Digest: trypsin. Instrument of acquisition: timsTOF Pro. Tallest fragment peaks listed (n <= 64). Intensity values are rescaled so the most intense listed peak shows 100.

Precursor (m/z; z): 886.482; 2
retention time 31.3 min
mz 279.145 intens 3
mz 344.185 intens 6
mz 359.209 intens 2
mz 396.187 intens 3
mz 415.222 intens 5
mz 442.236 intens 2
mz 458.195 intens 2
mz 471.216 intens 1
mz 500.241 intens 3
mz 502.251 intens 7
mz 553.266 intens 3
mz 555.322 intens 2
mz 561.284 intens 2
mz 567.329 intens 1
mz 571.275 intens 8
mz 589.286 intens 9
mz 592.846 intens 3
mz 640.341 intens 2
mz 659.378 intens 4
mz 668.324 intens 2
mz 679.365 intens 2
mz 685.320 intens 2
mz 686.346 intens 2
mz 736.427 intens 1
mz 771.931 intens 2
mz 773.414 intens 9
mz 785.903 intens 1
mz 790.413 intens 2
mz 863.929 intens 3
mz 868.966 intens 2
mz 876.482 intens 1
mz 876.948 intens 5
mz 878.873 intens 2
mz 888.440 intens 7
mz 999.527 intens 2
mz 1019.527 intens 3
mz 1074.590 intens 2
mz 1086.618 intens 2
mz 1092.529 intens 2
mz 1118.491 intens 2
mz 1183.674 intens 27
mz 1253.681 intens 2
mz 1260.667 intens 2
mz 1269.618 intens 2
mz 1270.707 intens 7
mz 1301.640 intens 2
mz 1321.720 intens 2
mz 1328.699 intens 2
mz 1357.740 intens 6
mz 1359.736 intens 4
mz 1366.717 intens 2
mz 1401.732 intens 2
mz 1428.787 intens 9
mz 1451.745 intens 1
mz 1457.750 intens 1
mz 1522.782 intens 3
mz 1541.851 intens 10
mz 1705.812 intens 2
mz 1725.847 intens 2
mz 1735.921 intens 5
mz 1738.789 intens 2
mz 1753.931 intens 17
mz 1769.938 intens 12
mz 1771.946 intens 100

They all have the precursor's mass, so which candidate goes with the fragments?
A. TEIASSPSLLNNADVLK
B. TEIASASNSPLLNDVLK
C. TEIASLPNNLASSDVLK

A, namely TEIASSPSLLNNADVLK. b and y ion matches: 15 for A, 8 for B and 8 for C.

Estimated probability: 0.99
Matched peaks:
344.185  b3
415.222  b4
502.251  b5
571.275  b6-18
589.286  b6
659.378  y6
668.324  b7-18
679.365  y13^2+
686.346  b7
773.414  y7
999.527  b10
1086.618  y10
1183.674  y11
1253.681  y12-17
1270.707  y12
1357.740  y13
1428.787  y14
1541.851  y15
1771.946  precursor